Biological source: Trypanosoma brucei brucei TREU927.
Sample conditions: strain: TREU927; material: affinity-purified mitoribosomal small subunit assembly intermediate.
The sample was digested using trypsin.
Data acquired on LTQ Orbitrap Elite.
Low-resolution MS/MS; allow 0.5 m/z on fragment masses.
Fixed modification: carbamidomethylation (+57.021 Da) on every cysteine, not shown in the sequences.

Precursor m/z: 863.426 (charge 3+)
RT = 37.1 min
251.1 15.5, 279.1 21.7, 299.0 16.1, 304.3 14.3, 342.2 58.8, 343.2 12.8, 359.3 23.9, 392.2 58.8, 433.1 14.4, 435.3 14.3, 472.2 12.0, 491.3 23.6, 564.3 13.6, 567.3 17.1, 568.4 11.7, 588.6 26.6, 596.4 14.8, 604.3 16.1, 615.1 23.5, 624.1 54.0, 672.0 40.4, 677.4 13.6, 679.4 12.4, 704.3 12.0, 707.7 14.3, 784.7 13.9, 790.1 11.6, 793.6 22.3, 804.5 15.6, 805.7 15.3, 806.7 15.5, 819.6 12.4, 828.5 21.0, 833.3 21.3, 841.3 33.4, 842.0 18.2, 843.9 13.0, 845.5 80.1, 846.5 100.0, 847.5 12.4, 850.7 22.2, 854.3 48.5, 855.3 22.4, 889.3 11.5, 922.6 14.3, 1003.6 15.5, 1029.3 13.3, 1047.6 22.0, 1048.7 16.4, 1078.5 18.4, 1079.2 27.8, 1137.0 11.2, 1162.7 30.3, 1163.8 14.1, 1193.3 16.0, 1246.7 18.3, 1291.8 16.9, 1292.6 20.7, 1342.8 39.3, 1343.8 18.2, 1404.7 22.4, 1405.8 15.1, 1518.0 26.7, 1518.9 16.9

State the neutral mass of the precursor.
Mass (neutral) 2587.256 Da, computed as (m/z − 1.00728) × 3.

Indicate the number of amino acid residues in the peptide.
Residues: 25.

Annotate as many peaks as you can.
| m/z | ion |
|---|---|
| 624.1 | b_13²⁺ |
| 672.0 | y_12²⁺ |
| 1342.8 | y_12 |
| 588.6 | b_12²⁺ |
| 491.3 | b_5-H2O |
| 793.6 | b_16²⁺ |
| 850.7 | y_16²⁺ |
| 1078.5 | b_21²⁺ |
| 1246.7 | b_13 |
| 1193.3 | b_23²⁺ |
| 1003.6 | y_9 |
| 596.4 | b_6 |
| 433.1 | y_4 |
| 707.7 | y_13²⁺ |
| 1029.3 | b_20²⁺ |
| 843.9 | b_17²⁺ |
| 889.3 | b_9 |

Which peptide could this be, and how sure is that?
GEQHGSPPVSQAAPELTEQLVDNGK (0.99)

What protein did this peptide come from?
Treble clef zinc finger domain-containing protein (Tb10.61.3110, Q388L7), residues 132 to 156.

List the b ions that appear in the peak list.
b6, b9, b12, b13, b16, b17, b20, b21 and b23.

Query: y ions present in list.
y4, y9, y12, y13 and y16.